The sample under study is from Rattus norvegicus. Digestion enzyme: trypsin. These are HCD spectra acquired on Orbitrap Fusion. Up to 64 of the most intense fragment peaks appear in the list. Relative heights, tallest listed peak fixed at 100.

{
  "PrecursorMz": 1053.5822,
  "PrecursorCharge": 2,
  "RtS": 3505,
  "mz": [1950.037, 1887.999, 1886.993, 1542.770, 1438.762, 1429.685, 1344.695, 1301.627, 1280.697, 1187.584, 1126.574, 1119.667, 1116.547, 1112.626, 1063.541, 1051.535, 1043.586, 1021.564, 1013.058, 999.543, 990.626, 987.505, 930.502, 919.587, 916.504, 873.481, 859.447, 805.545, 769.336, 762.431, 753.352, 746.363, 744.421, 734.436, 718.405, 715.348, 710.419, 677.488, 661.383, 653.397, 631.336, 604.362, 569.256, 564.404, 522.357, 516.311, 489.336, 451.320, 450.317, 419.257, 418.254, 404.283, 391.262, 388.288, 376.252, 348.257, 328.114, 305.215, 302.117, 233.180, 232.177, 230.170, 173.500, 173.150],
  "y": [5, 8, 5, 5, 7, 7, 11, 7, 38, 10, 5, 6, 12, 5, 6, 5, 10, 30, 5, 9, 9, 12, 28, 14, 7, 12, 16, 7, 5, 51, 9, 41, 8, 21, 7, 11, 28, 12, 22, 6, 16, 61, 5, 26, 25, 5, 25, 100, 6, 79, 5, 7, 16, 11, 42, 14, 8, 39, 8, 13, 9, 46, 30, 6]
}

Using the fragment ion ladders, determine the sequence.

Precursor m/z 1053.5822 at 2+ works out to 2105.150 Da neutral mass.

With water plus a proton (19.018) as the starting point, the y ladder from the C-terminus reads:
y1 451.320: +432.302 = K(+304.21)
y2 564.404: +113.084 = L/I
y3 677.488: +113.084 = L/I
y4 805.545: +128.057 = Q
y5 919.587: +114.042 = N
y6 990.626: +71.039 = A
y7 1119.667: +129.041 = E
Final y -> MH+: 986.49 = unidentified residues

b series (read from the N-terminus; start 1.007, a proton):
b1 419.257: +418.250 = N with the terminal +304.21
b2 516.311: +97.054 = P
b3 631.336: +115.025 = D
b4 746.363: +115.027 = D
b5 859.447: +113.084 = L/I
b6 987.505: +128.058 = Q
b7 1116.547: +129.042 = E
b8 1187.584: +71.037 = A
b9 1301.627: +114.043 = N
b10 1429.685: +128.058 = Q
b11 1542.770: +113.085 = L/I
From the final b ion to the whole peptide (MH+ minus water): 545.38 = a gap that fits K(+304.21) + L/I (order open)

Sequence matched: [TMTpro]-NPDDLQEANQLIK[TMTpro] (theoretical mass 2105.161 Da). The mass differences alone cannot distinguish L from I.

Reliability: highly likely, 90%
Peak identities:
mz,ion
305.215,tag ion
328.114,PDD internal
391.262,a1
419.257,b1
451.320,y1
516.311,b2
564.404,y2
569.256,PDDLQ internal
631.336,b3
677.488,y3
746.363,b4
805.545,y4
859.447,b5
919.587,y5
987.505,b6
990.626,y6
1116.547,b7
1119.667,y7
1187.584,b8
1301.627,b9
1429.685,b10
1542.770,b11